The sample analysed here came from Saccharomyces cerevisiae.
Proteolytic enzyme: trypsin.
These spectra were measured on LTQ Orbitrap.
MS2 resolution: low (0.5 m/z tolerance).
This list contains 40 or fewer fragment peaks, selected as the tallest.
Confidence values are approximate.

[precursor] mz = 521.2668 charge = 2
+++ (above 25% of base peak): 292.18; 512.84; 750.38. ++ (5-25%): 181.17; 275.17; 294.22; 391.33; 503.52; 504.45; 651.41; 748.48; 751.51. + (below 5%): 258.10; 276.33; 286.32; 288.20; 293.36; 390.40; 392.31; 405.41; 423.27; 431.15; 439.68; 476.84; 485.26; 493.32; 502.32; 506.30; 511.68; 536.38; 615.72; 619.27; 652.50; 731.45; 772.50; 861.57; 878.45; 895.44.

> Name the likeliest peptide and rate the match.
YQVDIEFK
Probability: 99%
Could also be: n/a

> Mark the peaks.
294.22 (y2), 423.27 (y3), 536.38 (y4), 651.41 (y5), 750.38 (y6), 292.18 (b2), 391.33 (b3), 506.30 (b4), 748.48 (b6), 895.44 (b7), 275.17 (b2-NH3), 392.31 (b3 iso1), 652.50 (y5 iso1), 751.51 (y6 iso1)

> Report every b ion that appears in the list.
b2, b3, b4, b6 and b7.